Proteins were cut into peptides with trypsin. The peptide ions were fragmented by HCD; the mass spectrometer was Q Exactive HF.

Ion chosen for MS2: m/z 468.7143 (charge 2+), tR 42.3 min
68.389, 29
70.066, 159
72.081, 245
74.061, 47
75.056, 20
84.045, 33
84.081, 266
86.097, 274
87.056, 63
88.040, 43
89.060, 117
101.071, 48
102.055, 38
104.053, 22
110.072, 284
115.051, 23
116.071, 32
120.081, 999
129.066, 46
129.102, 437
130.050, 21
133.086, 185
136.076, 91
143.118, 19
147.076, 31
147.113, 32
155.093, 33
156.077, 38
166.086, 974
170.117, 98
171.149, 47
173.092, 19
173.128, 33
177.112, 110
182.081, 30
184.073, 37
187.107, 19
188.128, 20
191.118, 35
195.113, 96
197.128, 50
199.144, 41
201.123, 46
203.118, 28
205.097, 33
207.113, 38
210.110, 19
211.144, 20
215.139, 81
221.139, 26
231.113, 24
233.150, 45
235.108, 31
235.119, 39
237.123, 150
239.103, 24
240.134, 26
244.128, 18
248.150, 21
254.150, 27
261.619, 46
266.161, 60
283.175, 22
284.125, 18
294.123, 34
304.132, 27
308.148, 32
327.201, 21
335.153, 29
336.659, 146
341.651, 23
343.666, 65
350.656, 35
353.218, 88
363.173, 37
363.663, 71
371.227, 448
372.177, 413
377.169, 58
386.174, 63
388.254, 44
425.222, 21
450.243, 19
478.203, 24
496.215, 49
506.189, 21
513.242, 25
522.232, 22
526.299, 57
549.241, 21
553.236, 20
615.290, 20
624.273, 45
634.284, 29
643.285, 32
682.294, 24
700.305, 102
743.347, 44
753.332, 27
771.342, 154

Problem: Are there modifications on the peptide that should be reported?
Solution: None.

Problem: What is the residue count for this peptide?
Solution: Its length is 8 residues.

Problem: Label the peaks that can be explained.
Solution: 166.086 = y1 | 237.123 = y2 | 266.161 = b2 | 496.215 = b4 | 643.285 = b5 | 700.305 = b6 | 350.656 = b6++ | 771.342 = b7 | 386.174 = b7++ | 248.150 = b2-H2O | 478.203 = b4-H2O | 682.294 = b6-H2O | 341.651 = b6-H2O++ | 753.332 = b7-H2O | 377.169 = b7-H2O++ | 615.290 = a5 | 743.347 = a7 | 84.081 = immonium K-NH3 | 88.040 = immonium D | 110.072 = immonium H | 120.081 = immonium F

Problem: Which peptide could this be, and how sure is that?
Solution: HKDDFGAF
Match probability: 0.95
Alternative assignments: nothing close